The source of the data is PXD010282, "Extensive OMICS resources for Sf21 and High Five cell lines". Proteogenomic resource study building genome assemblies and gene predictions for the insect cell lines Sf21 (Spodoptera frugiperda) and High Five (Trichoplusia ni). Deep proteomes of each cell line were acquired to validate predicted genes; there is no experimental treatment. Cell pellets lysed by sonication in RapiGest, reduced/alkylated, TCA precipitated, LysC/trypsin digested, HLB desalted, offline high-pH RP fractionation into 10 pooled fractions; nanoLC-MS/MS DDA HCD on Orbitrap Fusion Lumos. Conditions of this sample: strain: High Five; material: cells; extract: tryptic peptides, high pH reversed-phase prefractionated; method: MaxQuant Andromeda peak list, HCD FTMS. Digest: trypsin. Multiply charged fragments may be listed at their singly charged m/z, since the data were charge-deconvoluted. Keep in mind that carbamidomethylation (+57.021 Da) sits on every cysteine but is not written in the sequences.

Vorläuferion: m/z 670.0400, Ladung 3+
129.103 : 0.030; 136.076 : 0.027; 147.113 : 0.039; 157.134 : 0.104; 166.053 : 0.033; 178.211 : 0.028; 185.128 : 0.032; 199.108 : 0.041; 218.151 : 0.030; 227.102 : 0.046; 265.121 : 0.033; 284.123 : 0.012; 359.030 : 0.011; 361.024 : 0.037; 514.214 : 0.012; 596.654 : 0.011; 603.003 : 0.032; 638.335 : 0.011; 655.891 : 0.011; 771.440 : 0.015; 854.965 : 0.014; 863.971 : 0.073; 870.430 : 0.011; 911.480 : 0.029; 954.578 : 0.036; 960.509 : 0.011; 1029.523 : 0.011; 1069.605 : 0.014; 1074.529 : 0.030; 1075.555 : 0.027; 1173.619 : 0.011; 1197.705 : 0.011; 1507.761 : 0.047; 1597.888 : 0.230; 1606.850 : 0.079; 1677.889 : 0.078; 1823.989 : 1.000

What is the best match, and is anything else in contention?
ALPEGTEIKDGERVPVVAK
Reliability: very high
Alternatives: none in contention

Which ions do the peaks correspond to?
m/z 129.103: y1-H2O
m/z 147.113: y1
m/z 157.134: a2
m/z 185.128: b2
m/z 199.108: PE-CO internal
m/z 218.151: y2
m/z 227.102: PE internal
m/z 284.123: PEG internal
m/z 514.214: PEGTE internal
m/z 655.891: y12++
m/z 854.965: y16-H2O++
m/z 863.971: y16++
m/z 954.578: y9
m/z 960.509: y18-NH3++
m/z 1069.605: y10
m/z 1197.705: y11
m/z 1597.888: y15
m/z 1823.989: y17

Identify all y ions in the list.
y1, y2, y9, y10, y11, y12, y15, y16 and y17.

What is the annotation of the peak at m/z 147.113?
The signal at m/z 147.113 is annotated y1: the last residue (K), charge 1+.